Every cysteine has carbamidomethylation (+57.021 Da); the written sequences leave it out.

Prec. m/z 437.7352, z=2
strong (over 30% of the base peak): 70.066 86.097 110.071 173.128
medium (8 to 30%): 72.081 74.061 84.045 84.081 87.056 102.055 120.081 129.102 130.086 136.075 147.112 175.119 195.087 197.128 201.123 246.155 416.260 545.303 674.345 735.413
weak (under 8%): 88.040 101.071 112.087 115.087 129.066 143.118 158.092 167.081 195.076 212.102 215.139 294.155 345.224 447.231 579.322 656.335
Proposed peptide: SLEEAVAR (0.99)
Monoisotopic mass: 873.4556 Da; Error: +0.3 ppm; Intensity explained: 54%; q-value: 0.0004; Measured neutral mass: 873.456 Da; Order taken from the database: S1-L2
Matched peaks: 72.081 [immonium V], 84.045 [immonium E-H2O], 86.097 [immonium L/I], 102.055 [immonium E], 112.087 [immonium R-NH3], 158.092 [y1-NH3], 173.128 [a2], 175.119 [y1], 201.123 [b2], 246.155 [y2], 345.224 [y3], 416.260 [y4], 545.303 [y5], 656.335 [y6-H2O], 674.345 [y6]

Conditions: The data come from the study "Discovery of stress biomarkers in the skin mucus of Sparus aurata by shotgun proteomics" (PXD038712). Species sampled: Sparus aurata. Sample conditions: material: skin mucus; treatment: hypoxia. The enzyme used for digestion was trypsin. Source instrument: Q Exactive.